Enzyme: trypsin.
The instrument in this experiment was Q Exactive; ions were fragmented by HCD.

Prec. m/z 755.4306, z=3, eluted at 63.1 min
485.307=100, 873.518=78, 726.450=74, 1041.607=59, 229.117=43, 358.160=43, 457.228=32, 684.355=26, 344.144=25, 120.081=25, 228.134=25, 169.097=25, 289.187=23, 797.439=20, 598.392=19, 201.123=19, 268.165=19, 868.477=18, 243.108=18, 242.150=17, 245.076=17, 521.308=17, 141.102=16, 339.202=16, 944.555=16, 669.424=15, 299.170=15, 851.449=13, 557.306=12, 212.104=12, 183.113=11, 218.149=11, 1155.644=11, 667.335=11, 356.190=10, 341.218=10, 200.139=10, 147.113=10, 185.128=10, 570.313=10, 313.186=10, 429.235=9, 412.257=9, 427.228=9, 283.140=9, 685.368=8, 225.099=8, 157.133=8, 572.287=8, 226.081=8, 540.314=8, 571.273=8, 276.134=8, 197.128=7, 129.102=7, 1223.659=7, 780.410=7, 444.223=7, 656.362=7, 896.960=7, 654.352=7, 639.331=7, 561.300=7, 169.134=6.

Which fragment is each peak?
y1 +K 147.113 | y2 +A 218.149 | y3 +A 289.187 | y5 +PV 485.307 | y6 +L 598.392 | y7 +A 669.424 | y8 +G 726.450 | y9 +F 873.518 | y10 +A 944.555 | y11 +P 1041.607 | y11++ 521.308 | y12 +N 1155.644 | b2 +ID 229.117 | b3 +E 358.160 | b4 +V 457.228 | b5 +L 570.313 | b6 +N 684.355 | b7 +I 797.439 | b8 +A 868.477 | b11 +LQN 1223.659 | y1-H2O 129.102 | y2-H2O 200.139 | b6-NH3 667.335 | b7-NH3 780.410 | b8-NH3 851.449 | a2 201.123 | a4 429.235 | a6 656.362 | internal PA-CO 141.102 | internal IA-CO 157.133 | internal PA 169.097 | internal PV-CO 169.134 | internal IA 185.128 | internal PV 197.128 | internal NP 212.104 | internal LN 228.134 | internal LQ 242.150 | internal QN 243.108 | internal DE 245.076 | internal PVA 268.165 | internal AFG 276.134 | internal NPA 283.140 | internal NIA 299.170 | internal ALQ 313.186 | internal GALP 339.202 | internal LNI 341.218 | internal DEV 344.144 | internal LQN 356.190 | internal LNIA 412.257 | internal ALQN 427.228 | internal PAFGA 444.223 | internal PAFGAL 557.306 | Imm-F 120.081

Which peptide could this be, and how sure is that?
  IDEVLNIALQNPAFGALPVAAK (very high, 99%)

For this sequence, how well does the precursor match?
Error +5.5 ppm vs. calculated m/z 755.4265.